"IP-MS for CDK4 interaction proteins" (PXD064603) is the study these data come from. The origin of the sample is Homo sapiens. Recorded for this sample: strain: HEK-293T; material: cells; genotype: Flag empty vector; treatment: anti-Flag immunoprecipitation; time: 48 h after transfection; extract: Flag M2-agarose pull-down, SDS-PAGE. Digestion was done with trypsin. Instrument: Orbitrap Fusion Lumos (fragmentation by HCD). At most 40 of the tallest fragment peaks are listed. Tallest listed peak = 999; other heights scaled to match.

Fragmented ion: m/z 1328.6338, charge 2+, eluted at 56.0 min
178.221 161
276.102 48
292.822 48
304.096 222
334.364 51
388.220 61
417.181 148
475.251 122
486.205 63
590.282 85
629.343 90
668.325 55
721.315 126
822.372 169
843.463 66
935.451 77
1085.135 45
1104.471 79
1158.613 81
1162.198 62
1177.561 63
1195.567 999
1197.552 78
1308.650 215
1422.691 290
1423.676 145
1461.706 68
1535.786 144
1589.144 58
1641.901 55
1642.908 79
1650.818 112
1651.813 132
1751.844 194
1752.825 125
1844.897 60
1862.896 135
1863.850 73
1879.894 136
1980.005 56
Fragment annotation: y4 (388.22), y5 +S (475.25), y6 +D (590.28), y7 +M (721.32), y8 +T (822.37), y9 +L (935.45), y11 +PY (1195.57), y12 +L (1308.65), y13 +N (1422.69), y14 +I (1535.79), y15 +D (1650.82), y16 +T (1751.84), y17 +Q (1879.89), b2 +C(cam)E(me) (304.10), b3 +L (417.18), b13 (1461.71), y11-18 (1177.56), y17-17 (1862.90), b4-18 (486.21), b10-17 (1104.47), a2 (276.10), y15 13C (1651.81)
Leading candidate: C(cam)E(me)LSSSVQTDINLPYLTMDSSGPK
Match confidence: 90%
Alternative assignments: -
Error: +4.6 ppm
Cleavages seen: 15 of 23
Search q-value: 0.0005
Neutral mass: 2655.253 Da
Order taken from the database: C1-E2, S4-V7, P14-Y15, S21-K24